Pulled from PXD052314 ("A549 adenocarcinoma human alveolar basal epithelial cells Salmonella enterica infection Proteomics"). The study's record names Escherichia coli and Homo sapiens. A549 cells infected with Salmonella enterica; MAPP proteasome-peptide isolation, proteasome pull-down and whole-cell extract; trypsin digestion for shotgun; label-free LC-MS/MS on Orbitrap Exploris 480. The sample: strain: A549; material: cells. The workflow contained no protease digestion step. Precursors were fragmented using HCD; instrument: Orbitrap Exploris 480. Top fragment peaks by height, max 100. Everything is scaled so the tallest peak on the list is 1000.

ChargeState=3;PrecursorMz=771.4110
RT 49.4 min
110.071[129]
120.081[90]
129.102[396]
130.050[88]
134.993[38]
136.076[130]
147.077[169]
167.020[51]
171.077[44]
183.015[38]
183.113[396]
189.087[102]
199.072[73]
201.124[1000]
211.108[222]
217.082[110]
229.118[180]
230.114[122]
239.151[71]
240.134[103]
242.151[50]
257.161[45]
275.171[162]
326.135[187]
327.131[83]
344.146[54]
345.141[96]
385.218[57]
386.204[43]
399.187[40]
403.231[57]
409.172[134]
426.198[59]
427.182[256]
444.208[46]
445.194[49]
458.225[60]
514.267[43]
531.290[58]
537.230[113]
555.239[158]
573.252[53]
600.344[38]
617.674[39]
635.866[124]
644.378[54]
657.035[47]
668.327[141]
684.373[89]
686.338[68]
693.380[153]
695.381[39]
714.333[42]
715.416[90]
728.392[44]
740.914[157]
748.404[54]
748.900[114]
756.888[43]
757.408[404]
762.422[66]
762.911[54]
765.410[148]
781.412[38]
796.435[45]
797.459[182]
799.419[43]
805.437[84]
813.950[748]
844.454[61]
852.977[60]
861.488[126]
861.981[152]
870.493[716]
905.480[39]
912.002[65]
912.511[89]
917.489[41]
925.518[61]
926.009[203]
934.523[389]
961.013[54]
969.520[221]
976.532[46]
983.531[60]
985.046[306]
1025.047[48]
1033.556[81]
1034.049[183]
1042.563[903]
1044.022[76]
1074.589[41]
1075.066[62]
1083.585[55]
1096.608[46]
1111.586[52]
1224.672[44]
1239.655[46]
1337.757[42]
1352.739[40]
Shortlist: {"EVDTQLLQDAARKEALQQKQ": "99%"}
PTMs: none; Monoisotopic mass: 2311.2132 Da; Intensity explained: 72%; Observed mass: 2311.211 Da
Identified fragments:
mz,ion
147.077,y1
275.171,y2
403.231,y3
531.290,y4
644.378,y5
715.416,y6
844.454,y7
600.344,y10^2+
635.866,y11^2+
693.380,y12^2+
757.408,y13^2+
813.950,y14^2+
870.493,y15^2+
934.523,y16^2+
985.046,y17^2+
657.035,y17^3+
1042.563,y18^2+
229.118,b2
344.146,b3
445.194,b4
573.252,b5
686.338,b6
799.419,b7
1083.585,b19^2+
130.050,y1-17
257.161,y2-18
385.218,y3-18
386.204,y3-17
514.267,y4-17
684.373,y12-18^2+
748.404,y13-18^2+
748.900,y13-17^2+
805.437,y14-17^2+
861.488,y15-18^2+
861.981,y15-17^2+
925.518,y16-18^2+
926.009,y16-17^2+
976.532,y17-17^2+
1033.556,y18-18^2+
1034.049,y18-17^2+
211.108,b2-18
326.135,b3-18
427.182,b4-18
555.239,b5-18
668.327,b6-18
781.412,b7-18
1075.066,b19-17^2+
201.124,a2
765.410,precursor-18^3+
189.087,int(DT-28)
199.072,int(DT-18)
217.082,int(DT)
230.114,int(TQ)
242.151,int(QL)
327.131,int(DTQ-18)
345.141,int(DTQ)
444.208,int(VDTQ)
458.225,int(DTQL)